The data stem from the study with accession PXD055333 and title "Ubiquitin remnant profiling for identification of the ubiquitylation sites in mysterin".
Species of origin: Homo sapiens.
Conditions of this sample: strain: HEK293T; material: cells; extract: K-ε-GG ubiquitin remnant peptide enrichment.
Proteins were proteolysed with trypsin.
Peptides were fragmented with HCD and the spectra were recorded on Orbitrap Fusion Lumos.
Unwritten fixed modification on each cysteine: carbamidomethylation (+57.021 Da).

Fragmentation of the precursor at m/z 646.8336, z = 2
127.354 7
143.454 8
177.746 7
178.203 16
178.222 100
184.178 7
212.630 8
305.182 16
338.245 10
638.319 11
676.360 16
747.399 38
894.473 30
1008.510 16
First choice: LGNNFAEK(+114.04)GTK (95%)
Monoisotopic mass: 1291.6521 Da; Bonds covered: 5 of 10; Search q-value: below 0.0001; Measured neutral mass: 1291.653 Da
Assigned peaks:
127.354 7 ?
143.454 8 ?
177.746 7 ?
178.203 16 ?
178.222 100 ?
184.178 7 ?
212.630 8 ?
305.182 16 y3
338.245 10 ?
638.319 11 precursor-NH3^2+
676.360 16 y5
747.399 38 y6
894.473 30 y7
1008.510 16 y8